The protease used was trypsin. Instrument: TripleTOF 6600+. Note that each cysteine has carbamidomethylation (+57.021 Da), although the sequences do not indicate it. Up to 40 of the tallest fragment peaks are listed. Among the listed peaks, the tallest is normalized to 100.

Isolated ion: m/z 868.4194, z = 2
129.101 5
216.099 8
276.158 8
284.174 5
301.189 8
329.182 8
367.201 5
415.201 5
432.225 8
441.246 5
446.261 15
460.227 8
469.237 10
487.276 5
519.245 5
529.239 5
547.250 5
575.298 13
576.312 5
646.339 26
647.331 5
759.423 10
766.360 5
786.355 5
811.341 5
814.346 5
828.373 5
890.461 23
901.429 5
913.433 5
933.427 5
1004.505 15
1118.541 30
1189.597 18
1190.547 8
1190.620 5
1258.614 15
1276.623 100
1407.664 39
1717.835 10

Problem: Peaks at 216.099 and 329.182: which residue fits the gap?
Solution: The spacing of 113.083 matches leucine or isoleucine (L/I), whose residue mass is 113.084.

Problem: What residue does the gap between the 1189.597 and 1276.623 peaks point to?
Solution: The gap equals 87.026 and corresponds to serine (S), which has a residue mass of 87.032.

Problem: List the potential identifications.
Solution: GTGLMSANNMIAEGIEK - near certain, 99%

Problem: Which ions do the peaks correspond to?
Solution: 276.158 y2, 446.261 y4, 575.298 y5, 646.339 y6, 759.423 y7, 890.461 y8, 1004.505 y9, 1118.541 y10, 1189.597 y11, 1276.623 y12, 1407.664 y13, 216.099 b3, 329.182 b4, 460.227 b5, 547.250 b6, 129.101 y1-H2O, 1258.614 y12-H2O, 529.239 b6-H2O, 828.373 b9-H2O, 301.189 a4, 432.225 a5

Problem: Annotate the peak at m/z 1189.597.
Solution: m/z 1189.597 is labelled y11, which refers to the last 11 residues (ANNMIAEGIEK), charge 1+.

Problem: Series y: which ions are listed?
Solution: y2, y4, y5, y6, y7, y8, y9, y10, y11, y12 and y13.